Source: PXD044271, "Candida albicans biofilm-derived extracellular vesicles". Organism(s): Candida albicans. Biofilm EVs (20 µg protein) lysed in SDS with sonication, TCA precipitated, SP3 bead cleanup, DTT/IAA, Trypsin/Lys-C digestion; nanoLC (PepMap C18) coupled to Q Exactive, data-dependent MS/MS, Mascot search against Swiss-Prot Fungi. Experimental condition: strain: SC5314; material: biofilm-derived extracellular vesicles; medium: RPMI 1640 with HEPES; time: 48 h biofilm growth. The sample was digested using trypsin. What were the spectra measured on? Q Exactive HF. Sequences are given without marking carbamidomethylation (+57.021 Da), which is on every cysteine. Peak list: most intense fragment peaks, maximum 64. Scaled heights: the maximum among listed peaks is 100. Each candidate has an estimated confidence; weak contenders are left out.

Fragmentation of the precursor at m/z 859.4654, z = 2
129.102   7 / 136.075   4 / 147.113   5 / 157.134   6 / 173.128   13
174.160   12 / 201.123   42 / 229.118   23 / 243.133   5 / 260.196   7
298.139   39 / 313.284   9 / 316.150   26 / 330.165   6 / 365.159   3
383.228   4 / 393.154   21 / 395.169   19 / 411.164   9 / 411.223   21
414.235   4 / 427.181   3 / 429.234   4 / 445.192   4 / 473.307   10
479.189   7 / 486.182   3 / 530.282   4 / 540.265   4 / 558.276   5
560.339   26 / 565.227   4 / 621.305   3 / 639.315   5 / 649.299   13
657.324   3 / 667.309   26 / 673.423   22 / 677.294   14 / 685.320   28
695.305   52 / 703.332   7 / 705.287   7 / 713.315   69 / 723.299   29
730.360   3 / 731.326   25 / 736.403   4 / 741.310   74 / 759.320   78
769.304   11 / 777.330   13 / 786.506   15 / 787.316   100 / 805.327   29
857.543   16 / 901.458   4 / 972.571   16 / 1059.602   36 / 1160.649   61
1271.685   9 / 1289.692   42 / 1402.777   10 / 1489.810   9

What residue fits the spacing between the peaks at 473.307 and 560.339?
Delta = 87.032; match: serine (S) (residue mass 87.032).

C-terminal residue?
Lysine (K)

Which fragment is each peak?
147.113 [y1], 260.196 [y2], 473.307 [y4], 560.339 [y5], 673.423 [y6], 786.506 [y7], 857.543 [y8], 972.571 [y9], 1059.602 [y10], 1160.649 [y11], 1289.692 [y12], 1402.777 [y13], 1489.810 [y14], 229.118 [b2], 316.150 [b3], 429.234 [b4], 558.276 [b5], 129.102 [y1-H2O], 1271.685 [y12-H2O], 736.403 [y14-H2O++], 298.139 [b3-H2O], 411.223 [b4-H2O], 540.265 [b5-H2O], 201.123 [a2], 530.282 [a5], 330.165 [SLE internal], 414.235 [LSNV internal]

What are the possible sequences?
1) DLSLETSDALLSNVLK	confident

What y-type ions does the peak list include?
y1, y2, y4, y5, y6, y7, y8, y9, y10, y11, y12, y13 and y14.

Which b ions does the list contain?
b2, b3, b4 and b5.

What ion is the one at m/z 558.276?
What appears at m/z 558.276 is b5, namely the first 5 residues (DLSLE), charge 1+.

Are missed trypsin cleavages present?
It has none.